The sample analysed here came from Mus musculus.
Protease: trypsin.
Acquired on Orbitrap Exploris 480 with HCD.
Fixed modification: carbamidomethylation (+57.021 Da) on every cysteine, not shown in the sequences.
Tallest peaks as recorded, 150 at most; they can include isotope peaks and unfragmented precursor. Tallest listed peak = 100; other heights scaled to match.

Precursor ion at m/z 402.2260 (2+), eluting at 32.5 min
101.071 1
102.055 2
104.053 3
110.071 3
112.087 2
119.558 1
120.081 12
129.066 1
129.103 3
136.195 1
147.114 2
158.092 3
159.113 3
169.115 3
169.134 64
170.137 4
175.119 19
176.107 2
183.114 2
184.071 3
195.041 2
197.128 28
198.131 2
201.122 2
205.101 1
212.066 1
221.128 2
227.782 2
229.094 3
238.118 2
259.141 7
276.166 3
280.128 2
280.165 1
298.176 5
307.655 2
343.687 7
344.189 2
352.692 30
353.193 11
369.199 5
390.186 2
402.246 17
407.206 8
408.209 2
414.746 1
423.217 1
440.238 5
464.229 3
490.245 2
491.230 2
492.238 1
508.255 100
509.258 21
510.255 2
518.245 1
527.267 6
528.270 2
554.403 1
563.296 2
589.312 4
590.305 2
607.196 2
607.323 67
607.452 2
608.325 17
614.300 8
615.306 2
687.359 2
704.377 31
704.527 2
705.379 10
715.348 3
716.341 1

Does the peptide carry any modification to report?
No, there is none to report.

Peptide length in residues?
Residue count: 7.

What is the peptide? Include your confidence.
VPVTMTR (confidence 0.99)

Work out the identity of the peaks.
{"508.255": "y4", "607.323": "y5", "169.134": "a2", "704.377": "y6", "352.692": "y6^2+", "197.128": "b2", "509.258": "y4 iso1", "175.119": "y1", "608.325": "y5 iso1", "353.193": "y6^2+ iso1", "705.379": "y6 iso1", "407.206": "y3", "259.141": "y2-NH3", "343.687": "y6-H2O^2+", "298.176": "int(PVT)", "589.312": "y5-H2O", "170.137": "a2 iso1", "276.166": "y2", "158.092": "y1-NH3", "104.053": "immonium M", "491.230": "y4-NH3", "490.245": "y4-H2O", "408.209": "y3 iso1", "198.131": "b2 iso1", "112.087": "immonium R-NH3", "183.114": "int(VT-H2O)", "344.189": "y6-H2O^2+ iso1", "201.122": "int(VT)", "492.238": "y4-NH3 iso1", "280.165": "int(PVT-H2O)"}

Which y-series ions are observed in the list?
y1, y2, y3, y4, y5 and y6.

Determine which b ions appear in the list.
b2.

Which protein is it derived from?
Titin (Ttn, A2ASS6), residues 31773 to 31779.

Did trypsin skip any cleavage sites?
No missed cleavages.